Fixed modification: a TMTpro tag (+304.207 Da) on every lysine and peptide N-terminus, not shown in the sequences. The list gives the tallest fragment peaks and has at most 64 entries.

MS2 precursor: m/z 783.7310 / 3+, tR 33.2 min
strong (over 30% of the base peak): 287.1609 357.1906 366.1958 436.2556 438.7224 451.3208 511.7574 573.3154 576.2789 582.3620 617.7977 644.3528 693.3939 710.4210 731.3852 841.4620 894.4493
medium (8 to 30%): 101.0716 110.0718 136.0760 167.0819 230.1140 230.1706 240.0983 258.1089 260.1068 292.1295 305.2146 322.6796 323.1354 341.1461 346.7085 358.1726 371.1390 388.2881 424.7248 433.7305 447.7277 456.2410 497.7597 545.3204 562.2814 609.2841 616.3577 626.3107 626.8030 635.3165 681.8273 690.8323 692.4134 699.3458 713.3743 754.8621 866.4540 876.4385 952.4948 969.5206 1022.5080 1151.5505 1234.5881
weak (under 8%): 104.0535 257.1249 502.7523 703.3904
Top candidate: MHASYQETQQMQMK
Certainty: 0.99
Also possible: none found
Modifications: only the fixed ones; Formula: C87[13C]14H163N23[15N]4O30S3; Monoisotopic mass: 2348.1572 Da; Error: +5.9 ppm; Intensity explained: 86%; Bond coverage: 13 of 13; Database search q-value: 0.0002; Species: Mus musculus; Precursor neutral mass: 2348.171 Da
Explained peaks: 451.3208 y1 | 582.3620 y2 | 710.4210 y3 | 841.4620 y4 | 969.5206 y5 | 436.2556 b1 | 573.3154 b2 | 287.1609 b2++ | 644.3528 b3 | 322.6796 b3++ | 731.3852 b4 | 366.1958 b4++ | 894.4493 b5 | 447.7277 b5++ | 1022.5080 b6 | 511.7574 b6++ | 1151.5505 b7 | 576.2789 b7++ | 626.8030 b8++ | 690.8323 b9++ | 754.8621 b10++ | 692.4134 y3-H2O | 693.3939 y3-NH3 | 952.4948 y5-NH3 | 713.3743 b4-H2O | 357.1906 b4-H2O++ | 876.4385 b5-H2O | 438.7224 b5-H2O++ | 502.7523 b6-H2O++ | 1234.5881 b8-H2O | 617.7977 b8-H2O++ | 681.8273 b9-H2O++ | 545.3204 a2 | 616.3577 a3 | 703.3904 a4 | 866.4540 a5 | 230.1140 internal TQ | 240.0983 internal QE-H2O | 257.1249 internal QQ | 258.1089 internal QE | 260.1068 internal QM | 292.1295 internal YQ | 358.1726 internal TQQ | 101.0716 immonium Q | 104.0535 immonium M | 110.0718 immonium H | 136.0760 immonium Y | 305.2146 cleaved tag

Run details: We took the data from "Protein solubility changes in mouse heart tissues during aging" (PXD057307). This one is from Mus musculus. The study examines how protein solubility changes in mouse heart tissue with aging, profiling soluble and insoluble protein fractions. Samples from different ages were labeled with 18-plex TMT, pooled and fractionated, so each run holds all conditions. The sample: material: heart tissue; fraction: 40. Proteins were digested with trypsin. These are HCD spectra acquired on Q Exactive HF.